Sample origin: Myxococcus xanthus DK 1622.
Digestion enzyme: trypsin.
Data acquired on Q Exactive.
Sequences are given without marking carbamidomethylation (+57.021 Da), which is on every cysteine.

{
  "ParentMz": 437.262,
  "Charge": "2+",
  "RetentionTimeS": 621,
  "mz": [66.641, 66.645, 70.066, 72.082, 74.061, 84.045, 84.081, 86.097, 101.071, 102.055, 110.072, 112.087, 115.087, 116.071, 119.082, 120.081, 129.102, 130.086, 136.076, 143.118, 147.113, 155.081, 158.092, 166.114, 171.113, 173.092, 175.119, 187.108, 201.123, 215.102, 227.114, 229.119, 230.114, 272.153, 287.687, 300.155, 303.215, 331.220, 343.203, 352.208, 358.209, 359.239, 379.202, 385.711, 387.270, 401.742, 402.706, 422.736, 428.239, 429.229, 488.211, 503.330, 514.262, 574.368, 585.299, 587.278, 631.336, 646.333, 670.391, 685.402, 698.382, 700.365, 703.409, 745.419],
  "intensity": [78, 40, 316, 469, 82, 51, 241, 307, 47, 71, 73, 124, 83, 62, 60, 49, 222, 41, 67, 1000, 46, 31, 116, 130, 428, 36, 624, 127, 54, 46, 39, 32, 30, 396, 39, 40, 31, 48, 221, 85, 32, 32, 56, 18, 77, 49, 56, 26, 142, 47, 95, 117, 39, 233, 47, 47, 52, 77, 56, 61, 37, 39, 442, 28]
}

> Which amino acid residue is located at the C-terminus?
Arginine (R)

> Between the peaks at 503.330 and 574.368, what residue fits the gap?
Taking the difference yields 71.038, in agreement with alanine (A), residue mass 71.037.

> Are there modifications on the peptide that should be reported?
Nope.

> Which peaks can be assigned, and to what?
y1 175.12
y2 303.22
y4 503.33
y5 574.37
y5^2 287.69
y6 703.41
y6^2 352.21
y7^2 401.74
b2 171.11
b3 300.16
y1-NH3 158.09
y6-H2O 685.40
y6-H2O^2 343.20
a2 143.12
internal SL 201.12
internal VE 229.12
immonium V 72.08
immonium E-H2O 84.05
immonium K-NH3 84.08
immonium L/I 86.10
immonium E 102.06
immonium R-NH3 112.09

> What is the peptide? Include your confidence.
AVEASLKR (0.99)
Apparently also in the isolation window: SREDVLR, charge 2, m/z 437.74; its peaks: y3 387.27, b4 488.21, b5 587.28, y5 631.34, b6 700.37